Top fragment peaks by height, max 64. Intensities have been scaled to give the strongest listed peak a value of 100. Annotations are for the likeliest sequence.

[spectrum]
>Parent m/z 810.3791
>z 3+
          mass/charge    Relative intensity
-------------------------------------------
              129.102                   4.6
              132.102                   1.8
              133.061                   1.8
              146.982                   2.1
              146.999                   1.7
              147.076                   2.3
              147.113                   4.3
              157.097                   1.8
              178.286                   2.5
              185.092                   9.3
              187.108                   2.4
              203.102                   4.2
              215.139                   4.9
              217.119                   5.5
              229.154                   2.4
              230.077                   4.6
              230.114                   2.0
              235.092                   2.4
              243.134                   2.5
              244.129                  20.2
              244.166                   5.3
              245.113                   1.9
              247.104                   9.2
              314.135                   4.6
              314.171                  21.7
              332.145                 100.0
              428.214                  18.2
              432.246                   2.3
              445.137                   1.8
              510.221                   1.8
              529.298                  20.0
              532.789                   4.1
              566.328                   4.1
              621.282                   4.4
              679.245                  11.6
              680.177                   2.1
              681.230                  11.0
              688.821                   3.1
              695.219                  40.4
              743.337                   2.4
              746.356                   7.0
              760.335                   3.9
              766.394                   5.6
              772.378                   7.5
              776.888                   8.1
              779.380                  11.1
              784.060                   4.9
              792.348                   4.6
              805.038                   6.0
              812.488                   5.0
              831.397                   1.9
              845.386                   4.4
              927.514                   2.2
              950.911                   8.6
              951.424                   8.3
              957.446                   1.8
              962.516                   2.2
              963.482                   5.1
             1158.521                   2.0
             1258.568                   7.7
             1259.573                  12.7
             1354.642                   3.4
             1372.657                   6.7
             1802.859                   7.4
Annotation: y1 +K = 147.11 | y4 +PST = 432.25 | y5 +P = 529.30 | y8 +GLL = 812.49 | y9 +D = 927.51 | y10²⁺ +H = 532.79 | y15²⁺ = 776.89 | b2 +SP = 185.09 | y1-H2O = 129.10 | b8-H3PO4 = 779.38 | b15-H3PO4²⁺ = 760.34 | b17-H3PO4²⁺ = 845.39 | b18-H3PO4 = 1802.86 | a2 = 157.10 | a3 = 244.13
Putative peptide: SPSGRPQS(+79.97)PGGYNHDGLLPPSTK, probability 70%; or S(+79.97)PSGRPQSPGGYNHDGLLPPSTK, probability 10%; or SPS(+79.97)GRPQSPGGYNHDGLLPPSTK, probability 10%
The doubt is over which residue is modified.
Observed mass: 2428.115 Da

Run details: Sample species: Exaiptasia diaphana. Urea lysis, FASP trypsin/Lys-C digestion, high pH reversed-phase fractionation, TiO2 phosphopeptide enrichment, nanoLC on C18 with Q Exactive HF (DDA) or Orbitrap Fusion Lumos (DIA). Conditions of this sample: material: whole anemones; extract: TiO2 phosphopeptide enrichment after high pH fractionation. Cleavage enzyme: trypsin. Fragments with a clear isotope pattern were recalculated as singly charged ions.